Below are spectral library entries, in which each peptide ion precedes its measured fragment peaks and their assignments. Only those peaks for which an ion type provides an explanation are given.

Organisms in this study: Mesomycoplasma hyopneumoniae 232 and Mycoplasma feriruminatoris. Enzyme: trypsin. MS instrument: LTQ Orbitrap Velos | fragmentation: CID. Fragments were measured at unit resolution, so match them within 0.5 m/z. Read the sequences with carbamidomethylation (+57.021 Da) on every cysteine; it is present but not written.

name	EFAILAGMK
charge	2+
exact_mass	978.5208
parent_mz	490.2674
519.3 (999) "y5"
443.2 (352) "b4-H2O"
406.2 (247) "y4"
556.3 (124) "b5-H2O"
520.2 (105) "y5+i"
632.4 (104) "y6"
703.4 (104) "y7"
335.1 (92) "y3"
627.3 (79) "b6-H2O"
330.1 (53) "b3-H2O"
444.2 (34) "b4-H2O+i"
684.4 (25) "b7-H2O"
352.2 (25) "y7(2+)"
249.1 (21) "a2"
557.2 (13) "b5-H2O+i"
Assignment confidence: 99%

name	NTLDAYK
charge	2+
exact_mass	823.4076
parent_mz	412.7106
381.2 (999) "y3"
609.3 (722) "y5"
496.2 (428) "y4"
216.0 (158) "b2"
188.1 (96) "a2"
610.3 (89) "y5+i"
710.4 (57) "y6"
426.1 (54) "b4-H2O"
382.2 (50) "y3+i"
660.2 (46) "b6-H2O"
311.1 (38) "b3-H2O"
310.2 (35) "y2"
147.1 (30) "y1"
129.1 (24) "y1-H2O"
329.2 (22) "b3"
Assignment confidence: 99%

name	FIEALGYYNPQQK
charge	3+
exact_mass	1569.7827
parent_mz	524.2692
794.4 (999) "b7"
614.4 (986) "y5"
500.3 (618) "y4"
389.2 (491) "y6(2+)"
656.0 (475) "y11(2+)"
631.4 (400) "b6"
479.4 (302) "b8(2+)"
574.4 (289) "b5"
777.4 (286) "y6"
461.3 (207) "b4"
795.5 (205) "b7+i"
261.1 (200) "b2"
233.2 (196) "a2"
957.5 (135) "b8"
615.4 (133) "y5+i"
275.3 (125) "y2"
546.4 (124) "a5"
Assignment confidence: 99%

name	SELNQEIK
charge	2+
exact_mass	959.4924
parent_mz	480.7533
744.4 (999) "y6"
631.3 (452) "y5"
217.0 (346) "b2"
745.4 (341) "y6+i"
189.0 (143) "a2"
632.3 (137) "y5+i"
372.7 (129) "y6(2+)"
814.4 (100) "b7"
517.3 (94) "y4"
260.1 (69) "y2"
330.1 (67) "b3"
797.4 (67) "b7-NH3"
389.2 (55) "y3"
701.3 (52) "b6"
684.3 (46) "b6-NH3"
815.4 (44) "b7+i"
147.1 (41) "y1"
444.2 (38) "b4"
727.4 (38) "y6-NH3"
518.3 (32) "y4+i"
371.2 (25) "y3-H2O"
572.3 (24) "b5"
796.5 (22) "b7-H2O"
683.2 (21) "b6-H2O"
312.2 (20) "b3-H2O"
555.2 (16) "b5-NH3"
Assignment confidence: 99%

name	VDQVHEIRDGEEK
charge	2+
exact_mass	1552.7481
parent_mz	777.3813
1112.5 (999) "y9"
704.5 (694) "b12(2+)"
733.2 (641) "y6"
975.6 (579) "y8"
846.4 (575) "y7"
670.4 (544) "y11(2+)"
1092.5 (498) "b9"
1113.6 (453) "y9+i"
728.0 (433) "y12(2+)"
708.3 (419) "b6"
556.9 (346) "y9(2+)"
1278.6 (322) "b11"
462.3 (320) "y4"
343.2 (297) "b3"
1094.6 (274) "y9-H2O"
597.4 (263) "y10-H2O(2+)"
579.3 (244) "b5"
1093.5 (238) "b9+i"
821.5 (236) "b7"
1211.7 (224) "y10"
734.2 (218) "y6+i"
Assignment confidence: 99%